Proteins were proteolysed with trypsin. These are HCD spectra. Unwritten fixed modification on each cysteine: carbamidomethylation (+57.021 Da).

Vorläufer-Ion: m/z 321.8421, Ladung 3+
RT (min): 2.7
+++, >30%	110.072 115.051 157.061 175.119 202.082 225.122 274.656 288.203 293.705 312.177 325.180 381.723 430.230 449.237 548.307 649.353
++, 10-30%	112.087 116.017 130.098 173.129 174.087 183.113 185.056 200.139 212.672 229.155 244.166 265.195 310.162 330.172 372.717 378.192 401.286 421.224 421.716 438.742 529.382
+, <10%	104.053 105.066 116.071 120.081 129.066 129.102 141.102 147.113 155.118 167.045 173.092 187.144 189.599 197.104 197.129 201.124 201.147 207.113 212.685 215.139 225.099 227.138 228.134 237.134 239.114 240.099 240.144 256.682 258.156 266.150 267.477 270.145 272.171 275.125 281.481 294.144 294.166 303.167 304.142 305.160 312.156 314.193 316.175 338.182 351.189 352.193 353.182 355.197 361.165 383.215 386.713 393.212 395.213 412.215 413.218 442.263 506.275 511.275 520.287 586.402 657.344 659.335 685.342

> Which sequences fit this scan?
SNLTVHHR [99%]

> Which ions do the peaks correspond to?
immonium H = 110.072 | immonium R-17 = 112.087 | internal-TV-28 = 173.129 | a2 = 174.087 | y1 = 175.119 | internal-TV-18 = 183.113 | b2-17 = 185.056 | internal-LT-28 = 187.144 | internal-LT-18 = 197.129 | internal-NL-28 = 200.139 | internal-TV = 201.124 | b2 = 202.082 | internal-LT = 215.139 | y3^2 = 225.122 | internal-NL = 228.134 | internal-VH = 237.134 | y4^2 = 274.656 | internal-HH = 275.125 | y2-18 = 294.166 | y2 = 312.177 | y5-18^2 = 316.175 | y5^2 = 325.180 | internal-TVH = 338.182 | y6-18^2 = 372.717 | y6^2 = 381.723 | y7-17^2 = 430.230 | y7^2 = 438.742 | y3 = 449.237 | y4 = 548.307 | y5 = 649.353

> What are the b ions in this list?
b2.

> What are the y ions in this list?
y1, y2, y3, y4, y5, y6 and y7.

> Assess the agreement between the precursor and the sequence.
The error is -0.1 ppm relative to the theoretical m/z of 321.8421.

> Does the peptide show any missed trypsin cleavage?
Count: 0.